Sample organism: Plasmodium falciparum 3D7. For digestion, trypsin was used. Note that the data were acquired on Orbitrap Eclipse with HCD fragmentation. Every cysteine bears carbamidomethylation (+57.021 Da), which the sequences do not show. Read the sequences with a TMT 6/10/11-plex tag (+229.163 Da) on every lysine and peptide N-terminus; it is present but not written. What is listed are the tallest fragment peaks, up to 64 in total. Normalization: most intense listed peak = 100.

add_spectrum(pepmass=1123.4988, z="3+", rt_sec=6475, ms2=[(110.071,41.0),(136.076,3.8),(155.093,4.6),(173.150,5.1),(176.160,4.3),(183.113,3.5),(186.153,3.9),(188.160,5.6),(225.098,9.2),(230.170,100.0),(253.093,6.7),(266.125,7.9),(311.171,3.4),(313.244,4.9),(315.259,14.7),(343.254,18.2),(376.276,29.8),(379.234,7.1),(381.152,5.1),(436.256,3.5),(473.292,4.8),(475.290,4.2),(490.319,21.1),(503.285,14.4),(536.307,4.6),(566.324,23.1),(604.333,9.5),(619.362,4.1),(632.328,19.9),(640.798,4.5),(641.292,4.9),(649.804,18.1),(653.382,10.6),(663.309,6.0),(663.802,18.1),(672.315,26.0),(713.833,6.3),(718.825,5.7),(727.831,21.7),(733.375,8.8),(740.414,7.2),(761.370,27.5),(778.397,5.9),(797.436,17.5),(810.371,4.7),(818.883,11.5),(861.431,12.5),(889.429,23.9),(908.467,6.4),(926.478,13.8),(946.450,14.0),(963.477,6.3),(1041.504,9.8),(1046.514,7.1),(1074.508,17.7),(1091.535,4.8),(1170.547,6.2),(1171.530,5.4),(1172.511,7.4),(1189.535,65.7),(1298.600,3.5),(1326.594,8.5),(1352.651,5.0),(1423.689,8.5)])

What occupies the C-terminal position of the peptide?
K, lysine.

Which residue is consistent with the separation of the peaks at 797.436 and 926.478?
The gap is 129.042, which matches glutamate (E), residue mass 129.043.

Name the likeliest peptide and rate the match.
LCEEQGQDHQIS[+79.9663]IAS[+79.9663]LEDEGSYNK, near certain, 99%

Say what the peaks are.
Imm-H 110.071, Imm-Y 136.076, internal DH-CO 225.098, intact tag 230.170, internal DH 253.093, internal HQ 266.125, a1 315.259, b1 343.254, y1 376.276, internal QDH 381.152, y2-NH3 473.292, a2 475.290, y2 490.319, b2 503.285, a3 604.333, b3 632.328, y3 653.382, b9^2 663.802, b10-H2O^2 718.825, b10^2 727.831, a4 733.375, y4 740.414, b4 761.370, y5 797.436, b12-H3PO4^2 818.883, a5 861.431, b5 889.429, y6-H2O 908.467, y6 926.478, b6 946.450, y7 1041.504, a7 1046.514, b7 1074.508, y8 1170.547, b8-H2O 1171.530, b8-NH3 1172.511, b8 1189.535, a9 1298.600, b9 1326.594, y10-H3PO4 1352.651, y11-H3PO4 1423.689

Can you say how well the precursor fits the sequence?
With a calculated m/z of 1123.4980, the error comes to +0.7 ppm.

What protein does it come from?
SPRY domain, putative (PF3D7_0826300, Q8IB96), residues 106 to 129.